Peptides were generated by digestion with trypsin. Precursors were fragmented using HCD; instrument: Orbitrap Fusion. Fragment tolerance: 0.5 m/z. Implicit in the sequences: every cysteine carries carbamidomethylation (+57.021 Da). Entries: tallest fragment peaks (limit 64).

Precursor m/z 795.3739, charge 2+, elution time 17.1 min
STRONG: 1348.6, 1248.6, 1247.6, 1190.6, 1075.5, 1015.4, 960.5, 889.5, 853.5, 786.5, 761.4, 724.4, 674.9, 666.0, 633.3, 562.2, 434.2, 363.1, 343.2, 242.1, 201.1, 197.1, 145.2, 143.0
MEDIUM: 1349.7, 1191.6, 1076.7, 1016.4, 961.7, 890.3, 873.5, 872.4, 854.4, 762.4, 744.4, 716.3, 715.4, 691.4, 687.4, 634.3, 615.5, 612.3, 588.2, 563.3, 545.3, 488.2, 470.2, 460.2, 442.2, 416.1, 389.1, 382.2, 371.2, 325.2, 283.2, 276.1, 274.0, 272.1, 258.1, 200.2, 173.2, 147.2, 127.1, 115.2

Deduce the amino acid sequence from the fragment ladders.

The precursor has m/z 795.3739 and charge 2+, which gives a neutral mass of 1588.733 Da.

The y series is read from the C-terminus and starts from water plus a proton (19.018):
y1 147.2: +128.2 = K/Q
y2 276.1: +128.9 = E
y3 363.1: +87.0 = S
y4 434.2: +71.1 = A
y5 562.2: +128.0 = K/Q
y6 633.3: +71.1 = A
y7 761.4: +128.1 = K/Q
y8 889.5: +128.1 = K/Q
y9 960.5: +71.0 = A
y10 1075.5: +115.0 = D
y11 1190.6: +115.1 = D
y12 1247.6: +57.0 = G
y13 1348.6: +101.0 = T
Subtracting the last y ion from MH+: 241.1 = a gap, perhaps K/Q + L/I

b ions read from the N-terminal end; the starting point is a proton (1.007):
b2 143.0: +142.0 = a gap consistent with A + A
b3 242.1: +99.1 = V
b4 343.2: +101.1 = T

So far the sequence reads [142.0 Da]VTGDDA(K/Q)(K/Q)A(K/Q)ASE(K/Q), with masses in place of the unread parts.

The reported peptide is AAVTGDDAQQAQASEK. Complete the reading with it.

142.0 Da is AA, whose residues add up to 142.074.
Total: 1588.733 Da calculated, 1588.733 Da from the precursor.

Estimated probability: 99%
Explained peaks:
147.2  y1
276.1  y2
363.1  y3
434.2  y4
562.2  y5
633.3  y6
761.4  y7
889.5  y8
960.5  y9
1075.5  y10
1190.6  y11
1247.6  y12
1348.6  y13
674.9  y13(2+)
724.4  y14(2+)
143.0  b2
242.1  b3
343.2  b4
258.1  y2-H2O
545.3  y5-NH3
744.4  y7-NH3
872.4  y8-NH3
715.4  y14-H2O(2+)
325.2  b4-H2O
382.2  b5-H2O
612.3  b7-H2O
115.2  a2
786.5  precursor-H2O(2+)
563.3  y5+i
634.3  y6+i
762.4  y7+i
873.5  y8-NH3+i
890.3  y8+i
961.7  y9+i
1076.7  y10+i
1191.6  y11+i
1248.6  y12+i
1349.7  y13+i